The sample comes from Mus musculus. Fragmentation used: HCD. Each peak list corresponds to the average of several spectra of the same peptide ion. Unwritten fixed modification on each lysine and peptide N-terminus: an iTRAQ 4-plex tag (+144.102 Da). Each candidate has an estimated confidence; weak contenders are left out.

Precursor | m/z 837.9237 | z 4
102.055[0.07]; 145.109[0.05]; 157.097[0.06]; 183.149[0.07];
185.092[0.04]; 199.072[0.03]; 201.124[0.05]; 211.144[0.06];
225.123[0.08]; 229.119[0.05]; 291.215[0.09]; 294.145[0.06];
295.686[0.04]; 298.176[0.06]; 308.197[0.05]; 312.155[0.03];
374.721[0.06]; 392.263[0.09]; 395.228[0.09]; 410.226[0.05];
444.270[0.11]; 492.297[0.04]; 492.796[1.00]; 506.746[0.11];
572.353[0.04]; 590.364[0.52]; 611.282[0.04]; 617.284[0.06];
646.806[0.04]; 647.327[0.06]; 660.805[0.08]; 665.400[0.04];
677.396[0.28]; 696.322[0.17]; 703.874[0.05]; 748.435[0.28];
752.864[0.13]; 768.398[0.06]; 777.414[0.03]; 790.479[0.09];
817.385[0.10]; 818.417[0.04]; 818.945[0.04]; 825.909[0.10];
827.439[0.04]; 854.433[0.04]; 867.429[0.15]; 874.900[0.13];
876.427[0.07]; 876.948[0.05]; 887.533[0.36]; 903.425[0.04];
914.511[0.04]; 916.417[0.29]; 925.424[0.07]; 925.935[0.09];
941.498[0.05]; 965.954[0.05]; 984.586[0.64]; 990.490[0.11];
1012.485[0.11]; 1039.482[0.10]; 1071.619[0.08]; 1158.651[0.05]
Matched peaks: 102.055: immonium E | 145.109: whole tag | 157.097: int SP-CO | 183.149: int PL-CO | 185.092: int SP | 201.124: int TV | 211.144: int PL | 229.119: int VE | 291.215: y1+ | 295.686: y4++ | 298.176: int PLS | 308.197: int PPL | 374.721: b5-H3PO4++ | 392.263: y2+ | 395.228: int SPPL | 410.226: b2+ | 444.270: y7++ | 492.796: y8++ | 506.746: b7-H3PO4++ | 572.353: y4-H2O+ | 590.364: y4+ | 617.284: b14+++ | 660.805: b9++ | 665.400: b4+ | 677.396: y5+ | 696.322: b10++ | 703.874: b11-H3PO4++ | 748.435: b5-H3PO4+ | 752.864: b11++ | 768.398: b12-H3PO4++ | 790.479: y6+ | 817.385: b12++ | 825.909: b13-H3PO4++ | 874.900: b13++ | 876.427: b14-H3PO4++ | 887.533: y7+ | 916.417: b14-H2O++ | 925.424: b14++ | 925.935: b14++ isotope | 965.954: b15-H2O++ | 984.586: y8+ | 990.490: b16-H3PO4++ | 1012.485: b7-H3PO4+ | 1039.482: b16++ | 1071.619: y9+ | 1158.651: y10+
Suggested sequence: HQVRT(ph)PS(ph)PLALEDTVELSSPPLSPTTK (very high, 99%)
Modifications: phosphorylation on T5 and phosphorylation on S7; Intensity explained: 87%; Backbone bonds with an ion: 18 of 26; Protein: Lymphocyte-specific protein 1 (Lsp1, P19973); Taxon: Mus musculus; Order not fixed by the main ion series: H1-Q2, V3-R4, T5-L9, V15-E16, P24-T25